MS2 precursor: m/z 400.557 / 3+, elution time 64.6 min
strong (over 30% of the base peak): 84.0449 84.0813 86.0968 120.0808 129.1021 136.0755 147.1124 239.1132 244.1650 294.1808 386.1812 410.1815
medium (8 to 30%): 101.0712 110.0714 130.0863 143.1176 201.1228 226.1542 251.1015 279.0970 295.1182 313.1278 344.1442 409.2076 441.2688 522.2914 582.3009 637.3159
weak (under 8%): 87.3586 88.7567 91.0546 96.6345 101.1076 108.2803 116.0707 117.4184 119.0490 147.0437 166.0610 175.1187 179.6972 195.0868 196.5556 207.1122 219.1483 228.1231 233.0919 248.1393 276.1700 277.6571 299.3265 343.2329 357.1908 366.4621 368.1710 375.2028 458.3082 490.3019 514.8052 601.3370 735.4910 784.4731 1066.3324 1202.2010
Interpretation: THFPVQFVPK
Conf.: 99%
Taxon: Sparus aurata
Order taken from the database: T1-H2, P4-V5
Peak identities:
147.1124  y1 +K
244.1650  y2 +P
343.2329  y3 +V
490.3019  y4 +F
239.1132  b2 +TH
386.1812  b3 +F
582.3009  b5 +PV
129.1021  y1-H2O
130.0863  y1-NH3
226.1542  y2-H2O
601.3370  y5-NH3
368.1710  b3-H2O
375.2028  internal-VQF
84.0449  Q-NH3 immonium
84.0813  K-NH3 immonium
101.0712  Q immonium
101.1076  K immonium
110.0714  H immonium
120.0808  F immonium

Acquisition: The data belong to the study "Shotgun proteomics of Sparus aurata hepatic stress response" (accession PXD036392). This sample is of Sparus aurata origin. Experimental condition: material: liver; trial: overcrowding; time: 54 days. For digestion, trypsin was used. Which instrument? Q Exactive.